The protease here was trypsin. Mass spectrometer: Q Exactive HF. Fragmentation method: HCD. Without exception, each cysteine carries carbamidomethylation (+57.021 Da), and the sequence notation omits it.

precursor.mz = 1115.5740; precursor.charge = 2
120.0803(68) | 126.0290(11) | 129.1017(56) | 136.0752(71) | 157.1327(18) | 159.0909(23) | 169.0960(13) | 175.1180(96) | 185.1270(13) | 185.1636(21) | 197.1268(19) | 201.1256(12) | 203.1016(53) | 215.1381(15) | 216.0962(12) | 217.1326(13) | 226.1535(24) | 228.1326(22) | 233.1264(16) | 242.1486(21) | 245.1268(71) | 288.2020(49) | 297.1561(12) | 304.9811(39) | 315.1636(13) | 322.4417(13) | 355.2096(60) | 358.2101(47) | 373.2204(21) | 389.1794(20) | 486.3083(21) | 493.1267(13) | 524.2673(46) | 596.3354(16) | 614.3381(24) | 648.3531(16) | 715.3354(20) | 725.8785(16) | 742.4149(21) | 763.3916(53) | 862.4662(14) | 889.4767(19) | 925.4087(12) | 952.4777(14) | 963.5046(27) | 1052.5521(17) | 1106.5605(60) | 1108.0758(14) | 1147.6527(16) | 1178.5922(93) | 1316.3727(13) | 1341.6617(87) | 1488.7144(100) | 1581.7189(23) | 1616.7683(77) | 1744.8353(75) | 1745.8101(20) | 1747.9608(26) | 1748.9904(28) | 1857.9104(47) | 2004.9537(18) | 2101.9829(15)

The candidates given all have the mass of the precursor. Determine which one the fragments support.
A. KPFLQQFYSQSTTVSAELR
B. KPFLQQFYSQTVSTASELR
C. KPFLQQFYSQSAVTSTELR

B fits best. Ion types: b and y; matched: 15 for A, 17 for B and 15 for C.

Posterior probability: 99%
Matched peaks:
y13 1488.71
y1 175.12
y11 1178.59
y12 1341.66
y14 1616.77
y15 1744.84
immonium Y 136.08
PF internal 245.13
immonium F 120.08
precursor-18^2+ 1106.56
b3-18 355.21
y7 763.39
y2 288.20
y16 1857.91
PFL internal 358.21
y9 963.50
b2 226.15
b3 373.22
b6 742.41
LQ internal 242.15
b4 486.31
b7 889.48
y17 2004.95
b8 1052.55
b12-17^2+ 725.88
y8 862.47
PF-28 internal 217.13
SQ internal 216.10